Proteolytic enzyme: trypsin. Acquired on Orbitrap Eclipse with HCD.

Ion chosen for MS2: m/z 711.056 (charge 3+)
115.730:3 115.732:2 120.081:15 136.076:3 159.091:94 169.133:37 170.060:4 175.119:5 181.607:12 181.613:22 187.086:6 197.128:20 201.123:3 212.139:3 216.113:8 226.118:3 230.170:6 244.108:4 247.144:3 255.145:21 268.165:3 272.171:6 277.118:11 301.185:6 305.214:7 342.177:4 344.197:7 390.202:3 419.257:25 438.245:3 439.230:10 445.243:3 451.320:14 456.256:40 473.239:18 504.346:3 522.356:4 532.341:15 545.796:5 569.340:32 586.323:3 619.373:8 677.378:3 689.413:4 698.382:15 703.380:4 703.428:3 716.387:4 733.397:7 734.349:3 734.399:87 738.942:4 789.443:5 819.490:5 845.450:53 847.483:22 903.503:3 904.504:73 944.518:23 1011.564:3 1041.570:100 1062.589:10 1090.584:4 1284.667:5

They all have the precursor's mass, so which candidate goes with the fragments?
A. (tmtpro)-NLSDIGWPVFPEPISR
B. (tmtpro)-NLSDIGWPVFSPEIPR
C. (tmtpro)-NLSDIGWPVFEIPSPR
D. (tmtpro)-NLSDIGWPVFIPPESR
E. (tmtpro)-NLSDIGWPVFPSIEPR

C, i.e. (tmtpro)-NLSDIGWPVFEIPSPR. The counts of b and y ions that match are 13 for A, 14 for B, 16 for C, 13 for D and 14 for E.

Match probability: 99%
Peak labels:
  1041.570 y9
  159.091 immonium W
  734.399 b4
  904.504 b6
  845.450 y7
  456.256 y4
  169.133 internal-PV-CO
  569.340 y5
  419.257 b1
  944.518 y8
  847.483 b5
  255.145 y2-NH3
  197.128 internal-PV
  473.239 internal-PVFE
  532.341 b2
  698.382 y6
  120.081 immonium F
  277.118 internal-FE
  1062.589 a7
  439.230 y4-NH3
  619.373 b3
  216.113 internal-GW-CO
  344.197 internal-PVF
  305.214 cleaved tag
  272.171 y2
  1284.667 y11
  819.490 a5
  175.119 y1
  1090.584 b7
  716.387 b4-H2O
  342.177 y3-NH3
  244.108 internal-GW
  201.123 internal-LS
  586.323 internal-PVFEI
  390.202 internal-FEI
  504.346 a2
  438.245 y4-H2O
  247.144 internal-VF